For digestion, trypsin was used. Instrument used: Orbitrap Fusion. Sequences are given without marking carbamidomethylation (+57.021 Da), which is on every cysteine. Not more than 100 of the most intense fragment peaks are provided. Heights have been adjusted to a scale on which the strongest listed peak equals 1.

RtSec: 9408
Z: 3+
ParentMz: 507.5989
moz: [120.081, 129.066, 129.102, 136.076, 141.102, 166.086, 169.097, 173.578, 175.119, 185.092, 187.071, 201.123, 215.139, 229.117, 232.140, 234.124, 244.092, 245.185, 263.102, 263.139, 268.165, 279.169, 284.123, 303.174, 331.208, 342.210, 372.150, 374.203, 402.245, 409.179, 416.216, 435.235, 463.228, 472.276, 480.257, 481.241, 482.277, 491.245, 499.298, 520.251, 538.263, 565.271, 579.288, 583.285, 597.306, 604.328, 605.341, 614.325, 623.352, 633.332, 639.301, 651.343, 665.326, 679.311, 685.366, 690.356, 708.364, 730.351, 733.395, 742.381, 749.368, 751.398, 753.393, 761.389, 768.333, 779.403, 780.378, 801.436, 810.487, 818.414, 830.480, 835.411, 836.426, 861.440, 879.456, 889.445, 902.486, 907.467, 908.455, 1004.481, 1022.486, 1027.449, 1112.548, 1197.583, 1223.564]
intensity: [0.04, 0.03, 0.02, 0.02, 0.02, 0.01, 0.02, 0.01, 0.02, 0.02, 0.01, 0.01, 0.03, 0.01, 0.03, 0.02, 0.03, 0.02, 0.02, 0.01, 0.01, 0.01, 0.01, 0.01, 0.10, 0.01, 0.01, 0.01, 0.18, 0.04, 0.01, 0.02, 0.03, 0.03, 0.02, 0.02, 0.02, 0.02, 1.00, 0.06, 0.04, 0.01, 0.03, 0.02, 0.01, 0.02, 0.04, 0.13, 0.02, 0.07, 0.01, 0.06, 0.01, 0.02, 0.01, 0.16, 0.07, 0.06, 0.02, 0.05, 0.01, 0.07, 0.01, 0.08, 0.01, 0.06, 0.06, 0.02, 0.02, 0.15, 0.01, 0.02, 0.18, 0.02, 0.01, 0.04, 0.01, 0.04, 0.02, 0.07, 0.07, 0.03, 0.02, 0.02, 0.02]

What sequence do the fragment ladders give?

At charge 3+, a precursor m/z of 507.5989 gives a neutral mass of 1519.775 Da.

The y series goes from the C-terminus, and its starting value is water plus a proton (19.018):
y1 175.119: +156.101 = R
y2 232.140: +57.021 = G
y3 331.208: +99.068 = V
y4 402.245: +71.037 = A
y5 499.298: +97.053 = P
y6 614.325: +115.027 = D
y7 685.366: +71.041 = A
y8 742.381: +57.015 = G
The gap from the last y ion to the whole peptide (MH+) is 778.40, which corresponds to an open gap

b series, N-terminal residue first, counted from a proton (1.007):
b 481.241: +480.234 = an open gap
b 538.263: +57.022 = G
b 651.343: +113.080 = L/I
b 708.364: +57.021 = G
b 779.403: +71.039 = A
b 836.426: +57.023 = G
b 907.467: +71.041 = A
b 1022.486: +115.019 = D

That gives <480.234>GLGAGADPAVGR; these steps do not settle the rest. L is written for L/I.

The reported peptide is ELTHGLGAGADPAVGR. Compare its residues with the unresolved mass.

- ELTH: calculated 480.233, observed 480.234
Its calculated mass is 1519.774 Da, and the precursor gives 1519.775.

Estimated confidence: 0.99
Fragment matches: 499.298 [y5], 836.426 [b9], 402.245 [y4], 690.356 [b7-H2O], 818.414 [b9-H2O], 614.325 [y6], 331.208 [y3], 761.389 [b8-H2O], 1004.481 [b11-H2O], 633.332 [b6-H2O], 1022.486 [b11], 708.364 [b7], 520.251 [b5-H2O], 651.343 [b6], 779.403 [b8], 742.381 [y8], 538.263 [b5], 889.445 [b10-H2O], 907.467 [b10], 463.228 [b4-H2O], 232.140 [y2], 215.139 [a2], 244.092 [internal GAD], 129.066 [internal GA], 169.097 [internal PA], 623.352 [a6], 175.119 [y1], 482.277 [y5-NH3], 481.241 [b4], 141.102 [internal PA-CO], 284.123 [internal ADP], 187.071 [internal AD], 685.366 [y7], 597.306 [y6-NH3], 268.165 [internal PAV]